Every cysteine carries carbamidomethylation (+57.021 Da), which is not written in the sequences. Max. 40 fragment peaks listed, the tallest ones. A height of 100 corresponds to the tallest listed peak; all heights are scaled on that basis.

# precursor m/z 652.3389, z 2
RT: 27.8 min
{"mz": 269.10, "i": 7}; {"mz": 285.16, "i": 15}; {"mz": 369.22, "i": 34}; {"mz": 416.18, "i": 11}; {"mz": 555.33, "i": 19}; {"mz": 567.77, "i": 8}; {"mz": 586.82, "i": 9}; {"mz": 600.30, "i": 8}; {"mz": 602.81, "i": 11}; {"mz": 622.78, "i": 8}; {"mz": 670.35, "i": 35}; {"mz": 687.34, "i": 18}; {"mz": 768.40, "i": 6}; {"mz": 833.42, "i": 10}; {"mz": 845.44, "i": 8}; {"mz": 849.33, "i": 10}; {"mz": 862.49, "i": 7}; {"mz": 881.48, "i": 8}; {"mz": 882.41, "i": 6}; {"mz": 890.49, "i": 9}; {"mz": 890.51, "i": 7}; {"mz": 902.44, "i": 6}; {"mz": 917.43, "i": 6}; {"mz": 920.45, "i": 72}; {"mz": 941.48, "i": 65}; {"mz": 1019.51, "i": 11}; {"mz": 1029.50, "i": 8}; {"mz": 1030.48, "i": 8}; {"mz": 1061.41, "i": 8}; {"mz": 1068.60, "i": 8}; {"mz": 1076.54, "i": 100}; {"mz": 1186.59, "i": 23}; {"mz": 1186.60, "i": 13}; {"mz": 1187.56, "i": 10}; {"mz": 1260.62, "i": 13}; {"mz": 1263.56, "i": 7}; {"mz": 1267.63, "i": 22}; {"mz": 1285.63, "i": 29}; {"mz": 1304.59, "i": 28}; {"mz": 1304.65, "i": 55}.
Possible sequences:
  VQGVSYDSVPPR, probability 99%
Molecular formula: C57H90N16O19
Theoretical neutral mass: 1302.6568 Da
Precursor error: +4.9 ppm
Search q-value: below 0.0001
Precursor neutral mass: 1302.663 Da
Explained peaks:
mz,ion
369.22,y3
555.33,y5
670.35,y6
833.42,y7
920.45,y8
1019.51,y9
1076.54,y10
602.81,y11²⁺
285.16,b3
902.44,y8-H2O
1186.59,y11-H2O
1187.56,y11-NH3
917.43,b9-H2O

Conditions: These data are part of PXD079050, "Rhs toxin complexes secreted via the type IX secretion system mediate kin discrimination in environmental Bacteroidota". The sample was taken from Chryseobacterium nematophagum. Sample conditions: material: culture supernatant (secreted proteins); time: overnight culture; extract: TCA precipitation. The peptides come from proteins digested with trypsin. MS used: timsTOF HT.